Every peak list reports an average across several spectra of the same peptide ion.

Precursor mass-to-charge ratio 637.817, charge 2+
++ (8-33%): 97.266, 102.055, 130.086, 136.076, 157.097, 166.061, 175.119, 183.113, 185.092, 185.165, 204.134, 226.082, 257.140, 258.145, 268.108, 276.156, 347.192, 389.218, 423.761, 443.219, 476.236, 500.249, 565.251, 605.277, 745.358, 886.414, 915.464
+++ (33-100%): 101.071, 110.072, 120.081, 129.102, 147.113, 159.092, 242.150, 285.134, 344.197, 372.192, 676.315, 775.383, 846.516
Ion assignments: y1 (147.11), y2 (276.16), y3 (347.19), y4 (476.24), y5 (605.28), y6 (676.32), y7 (775.38), b3 (372.19), b4 (500.25), y1-H2O (129.10), y1-NH3 (130.09), y2-H2O (258.15), y8-NH3 (886.41), y8-H2O^2+ (443.22), a3 (344.20), int IQ (242.15), int FIQ (389.22), imm(Q) (101.07), imm(E) (102.06), imm(F) (120.08)
Call: E[-18.0106]FIQVAEEAEK
Confidence in the match: near certain, 99%
Other possibilities: nothing close
Mods: cyclisation to pyroglutamate on E1 | Bond coverage: 8 of 10 | Protein match: Phosphoserine aminotransferase (serC, P23721) | Position in protein: 45-55 | Organism: Escherichia coli | Order taken from the database: E1-I3

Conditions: The biological material was derived from Escherichia coli. Fragmentation mode: HCD.